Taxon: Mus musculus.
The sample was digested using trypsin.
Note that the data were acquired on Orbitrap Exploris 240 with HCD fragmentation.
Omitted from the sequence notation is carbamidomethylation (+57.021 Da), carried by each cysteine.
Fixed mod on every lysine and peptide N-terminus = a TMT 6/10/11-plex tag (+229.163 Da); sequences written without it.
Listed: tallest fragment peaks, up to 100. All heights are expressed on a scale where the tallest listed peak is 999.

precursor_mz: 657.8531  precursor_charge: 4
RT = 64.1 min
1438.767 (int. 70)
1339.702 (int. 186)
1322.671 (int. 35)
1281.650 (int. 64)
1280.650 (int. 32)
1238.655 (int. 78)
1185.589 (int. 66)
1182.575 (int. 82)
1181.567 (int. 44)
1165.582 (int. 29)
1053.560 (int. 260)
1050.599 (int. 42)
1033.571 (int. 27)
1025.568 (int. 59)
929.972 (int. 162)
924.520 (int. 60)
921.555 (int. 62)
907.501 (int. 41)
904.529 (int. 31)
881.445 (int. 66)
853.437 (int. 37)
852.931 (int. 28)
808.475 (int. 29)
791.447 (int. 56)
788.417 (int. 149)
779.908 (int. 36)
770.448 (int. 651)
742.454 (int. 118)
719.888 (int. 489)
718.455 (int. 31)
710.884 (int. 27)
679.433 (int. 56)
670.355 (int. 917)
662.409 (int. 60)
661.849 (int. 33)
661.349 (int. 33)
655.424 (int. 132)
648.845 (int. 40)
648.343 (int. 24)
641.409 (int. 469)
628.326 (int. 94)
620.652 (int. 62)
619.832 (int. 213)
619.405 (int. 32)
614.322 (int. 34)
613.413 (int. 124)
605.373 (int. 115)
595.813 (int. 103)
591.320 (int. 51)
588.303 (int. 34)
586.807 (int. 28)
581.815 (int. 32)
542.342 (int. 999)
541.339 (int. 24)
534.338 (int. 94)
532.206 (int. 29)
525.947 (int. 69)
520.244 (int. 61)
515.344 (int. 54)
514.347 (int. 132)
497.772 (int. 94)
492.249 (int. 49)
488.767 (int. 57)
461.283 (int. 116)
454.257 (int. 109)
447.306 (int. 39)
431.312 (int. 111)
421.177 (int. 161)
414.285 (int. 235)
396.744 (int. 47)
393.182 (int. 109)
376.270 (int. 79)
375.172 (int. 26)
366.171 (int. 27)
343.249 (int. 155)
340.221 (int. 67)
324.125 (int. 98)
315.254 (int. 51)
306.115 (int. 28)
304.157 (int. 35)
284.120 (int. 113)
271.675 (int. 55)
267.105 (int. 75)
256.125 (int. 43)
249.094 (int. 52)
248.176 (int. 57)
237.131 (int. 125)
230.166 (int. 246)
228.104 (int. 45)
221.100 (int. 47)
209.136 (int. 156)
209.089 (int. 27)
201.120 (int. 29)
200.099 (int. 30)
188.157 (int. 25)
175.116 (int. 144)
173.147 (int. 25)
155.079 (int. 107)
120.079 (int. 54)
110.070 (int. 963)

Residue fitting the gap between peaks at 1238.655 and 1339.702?
Spacing 101.047 -> threonine (T), residue mass 101.048.

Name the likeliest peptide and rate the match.
LAQVEPGEHVTGMELEFKR
Estimated confidence: confident, 99%
Other contenders: none found

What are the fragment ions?
110.070 (imm H); 120.079 (imm F); 155.079 (int(PG)); 175.116 (y1); 200.099 (int(AQ)); 201.120 (int(VT)); 209.136 (int(HV-CO)); 230.166 (tag ion); 237.131 (int(HV)); 249.094 (int(EH-H2O)); 267.105 (int(EH)); 284.120 (int(EPG)); 306.115 (int(GEH-H2O)); 315.254 (a1); 324.125 (int(GEH)); 340.221 (y3 2+); 343.249 (b1); 366.171 (int(EHV)); 414.285 (b2); 421.177 (int(PGEH)); 461.283 (y5 2+); 514.347 (a3); 515.344 (y2-NH3); 520.244 (int(PGEHV)); 525.947 (y11 3+); 542.342 (b3); 586.807 (b9-H2O 2+); 591.320 (y7 2+); 595.813 (b9 2+); 613.413 (a4); 619.832 (y8 2+); 641.409 (b4); 661.349 (y9-H2O 2+); 661.849 (y9-H2O 2+ isotope); 662.409 (y3-NH3); 670.355 (y9 2+); 679.433 (y3); 710.884 (y10-H2O 2+); 719.888 (y10 2+); 742.454 (a5); 770.448 (b5); 779.908 (y11-NH3 2+); 788.417 (y11 2+); 791.447 (y4-NH3); 808.475 (y4); 852.931 (y12 2+); 853.437 (y12 2+ isotope); 881.445 (y13 2+); 904.529 (y5-NH3); 907.501 (b7-NH3); 921.555 (y5); 924.520 (b7); 929.972 (y14 2+); 1025.568 (a8); 1033.571 (y6-NH3); 1050.599 (y6); 1053.560 (b8); 1238.655 (y8); 1322.671 (y9-NH3); 1339.702 (y9); 1438.767 (y10)